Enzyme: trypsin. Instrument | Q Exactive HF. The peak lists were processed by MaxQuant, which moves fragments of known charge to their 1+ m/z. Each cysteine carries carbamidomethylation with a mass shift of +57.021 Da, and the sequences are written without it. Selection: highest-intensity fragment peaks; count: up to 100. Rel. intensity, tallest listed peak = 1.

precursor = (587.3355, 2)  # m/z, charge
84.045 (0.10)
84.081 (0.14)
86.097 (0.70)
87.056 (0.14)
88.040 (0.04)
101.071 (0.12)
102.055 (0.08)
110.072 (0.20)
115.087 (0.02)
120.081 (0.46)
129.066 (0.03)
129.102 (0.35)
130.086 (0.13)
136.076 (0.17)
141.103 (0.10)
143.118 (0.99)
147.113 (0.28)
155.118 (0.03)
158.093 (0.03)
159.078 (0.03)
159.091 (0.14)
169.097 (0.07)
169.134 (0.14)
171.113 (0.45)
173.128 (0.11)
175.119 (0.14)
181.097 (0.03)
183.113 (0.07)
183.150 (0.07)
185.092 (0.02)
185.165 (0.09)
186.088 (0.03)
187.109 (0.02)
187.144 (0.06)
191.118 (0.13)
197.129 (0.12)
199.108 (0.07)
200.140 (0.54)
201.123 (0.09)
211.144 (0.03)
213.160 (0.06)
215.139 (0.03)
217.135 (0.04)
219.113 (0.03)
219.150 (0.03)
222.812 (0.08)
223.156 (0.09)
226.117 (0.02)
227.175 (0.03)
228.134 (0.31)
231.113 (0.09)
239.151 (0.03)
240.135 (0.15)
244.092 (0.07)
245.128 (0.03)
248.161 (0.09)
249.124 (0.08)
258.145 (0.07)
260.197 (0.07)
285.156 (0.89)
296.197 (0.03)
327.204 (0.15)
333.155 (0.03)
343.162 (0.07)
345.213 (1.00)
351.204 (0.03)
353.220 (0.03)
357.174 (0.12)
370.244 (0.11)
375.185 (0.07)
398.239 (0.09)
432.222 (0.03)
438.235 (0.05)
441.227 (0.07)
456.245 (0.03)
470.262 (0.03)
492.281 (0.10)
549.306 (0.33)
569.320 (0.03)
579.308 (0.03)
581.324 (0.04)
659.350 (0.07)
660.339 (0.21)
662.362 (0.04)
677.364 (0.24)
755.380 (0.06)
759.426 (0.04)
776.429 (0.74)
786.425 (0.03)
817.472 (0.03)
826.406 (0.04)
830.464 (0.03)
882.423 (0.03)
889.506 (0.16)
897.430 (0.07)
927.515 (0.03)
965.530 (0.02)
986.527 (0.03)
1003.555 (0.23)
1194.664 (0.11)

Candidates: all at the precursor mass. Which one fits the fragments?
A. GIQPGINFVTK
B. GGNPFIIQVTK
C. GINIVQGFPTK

Which one? C, GINIVQGFPTK. Ion matches (b and y): 4 for A, 2 for B and 12 for C.

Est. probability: 99%
Fragment ions:
345.213: y3
143.118: a2
285.156: b3
776.429: y7
86.097: imm. L/I
200.140: internal IN-CO
120.081: imm. F
171.113: b2
129.102: y1-H2O
549.306: y5
228.134: internal IN
147.113: y1
677.364: y6
1003.555: y9
660.339: y6-NH3
889.506: y8
327.204: y3-H2O
87.056: imm. N
84.081: imm. K-NH3
130.086: y1-NH3
101.071: imm. Q
370.244: a4
84.045: imm. Q-NH3
492.281: y4
398.239: b4
248.161: y2
185.165: internal IV-CO
199.108: internal PT
659.350: y6-H2O
213.160: internal IV
217.135: internal FP-CO
158.093: internal QG-CO
186.088: internal QG
333.155: internal QGF
181.097: internal PT-H2O
986.527: y9-NH3
245.128: internal FP
432.222: internal VQGF